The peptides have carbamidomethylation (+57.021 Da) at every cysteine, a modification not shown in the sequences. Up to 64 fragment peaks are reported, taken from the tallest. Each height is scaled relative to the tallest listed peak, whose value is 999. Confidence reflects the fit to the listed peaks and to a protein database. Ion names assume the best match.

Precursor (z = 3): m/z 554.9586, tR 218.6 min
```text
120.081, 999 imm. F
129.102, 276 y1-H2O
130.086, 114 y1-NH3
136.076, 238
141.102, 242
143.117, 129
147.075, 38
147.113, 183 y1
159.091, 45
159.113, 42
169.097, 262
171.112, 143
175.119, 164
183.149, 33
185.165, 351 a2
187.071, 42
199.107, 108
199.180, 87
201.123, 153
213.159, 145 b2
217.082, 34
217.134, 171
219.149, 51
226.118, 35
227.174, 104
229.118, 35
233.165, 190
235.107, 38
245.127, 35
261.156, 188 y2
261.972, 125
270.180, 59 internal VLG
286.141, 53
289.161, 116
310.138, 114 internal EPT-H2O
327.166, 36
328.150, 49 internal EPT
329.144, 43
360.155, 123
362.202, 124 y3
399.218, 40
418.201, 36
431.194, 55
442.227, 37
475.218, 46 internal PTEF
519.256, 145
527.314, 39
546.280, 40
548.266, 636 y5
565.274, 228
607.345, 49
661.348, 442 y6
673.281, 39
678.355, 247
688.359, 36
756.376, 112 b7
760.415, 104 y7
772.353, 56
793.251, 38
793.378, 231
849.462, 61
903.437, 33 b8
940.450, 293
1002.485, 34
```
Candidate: VISEPTEFVLGETNK, probability 99%
Elemental formula: C74H119N17O26
Theoretical neutral mass: 1661.8512 Da
Share of listed intensity explained: 46%
Cleavages seen: 8 of 14
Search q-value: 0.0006
From protein: Elongation factor 1-gamma (TRIADDRAFT_63207, B3RJK0)
Observed mass: 1661.854 Da
Probable co-eluting peptide: APFDLFENR/2 at m/z 554.77, with b2 at 169.097 | y1 at 175.119 | y2 at 289.161 | y3 at 418.201 | b4 at 431.194 | y4 at 565.274 | y5 at 678.355 | y6 at 793.378 | y7 at 940.450

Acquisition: Origin (species): Trichoplax sp. H2. Sample conditions: material: whole animals. Proteins were digested with trypsin. Instrument: Q Exactive; fragmentation: HCD.